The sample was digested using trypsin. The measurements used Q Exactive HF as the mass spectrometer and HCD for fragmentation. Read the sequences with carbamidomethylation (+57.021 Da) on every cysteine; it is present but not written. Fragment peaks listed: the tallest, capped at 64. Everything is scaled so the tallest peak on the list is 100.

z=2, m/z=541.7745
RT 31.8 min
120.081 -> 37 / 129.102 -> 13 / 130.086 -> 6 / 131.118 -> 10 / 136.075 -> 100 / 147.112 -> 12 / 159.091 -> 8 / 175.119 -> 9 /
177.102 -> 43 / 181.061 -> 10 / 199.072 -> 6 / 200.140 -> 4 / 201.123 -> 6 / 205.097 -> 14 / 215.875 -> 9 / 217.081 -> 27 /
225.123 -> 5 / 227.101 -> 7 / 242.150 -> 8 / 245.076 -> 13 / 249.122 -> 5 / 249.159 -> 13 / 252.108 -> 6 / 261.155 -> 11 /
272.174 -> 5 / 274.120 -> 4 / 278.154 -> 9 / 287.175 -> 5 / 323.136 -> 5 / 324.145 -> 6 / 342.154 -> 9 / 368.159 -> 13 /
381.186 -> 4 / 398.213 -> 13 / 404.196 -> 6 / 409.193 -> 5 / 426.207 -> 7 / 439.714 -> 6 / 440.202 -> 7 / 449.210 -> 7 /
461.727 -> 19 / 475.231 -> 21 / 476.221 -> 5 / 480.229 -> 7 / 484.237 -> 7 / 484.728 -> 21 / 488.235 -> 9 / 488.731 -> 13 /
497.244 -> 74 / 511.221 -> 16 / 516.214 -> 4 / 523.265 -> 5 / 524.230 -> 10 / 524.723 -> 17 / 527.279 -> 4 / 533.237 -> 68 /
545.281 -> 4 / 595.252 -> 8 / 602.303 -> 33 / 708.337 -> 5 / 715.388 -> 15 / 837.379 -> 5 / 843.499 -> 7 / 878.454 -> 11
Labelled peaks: 147.112 is y1 +K | 261.155 is y2 +N | 398.213 is y3 +H | 545.281 is y4 +F | 602.303 is y5 +G | 715.388 is y6 +L | 878.454 is y7 +Y | 205.097 is b2 +GF | 368.159 is b3 +Y | 129.102 is y1-18 | 130.086 is y1-17 | 381.186 is y3-17 | 177.102 is a2 | 342.154 is internal GFH | 120.081 is imm. F | 136.075 is imm. Y
Possible peptides:
- GFYLGFHNK (99%)
Error: -0.1 ppm; Intensity explained: 39%; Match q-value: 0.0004; Observed mass: 1081.534 Da; Peptide ends: one end was not made by the enzyme; Order not shown by the fragments: G1-F2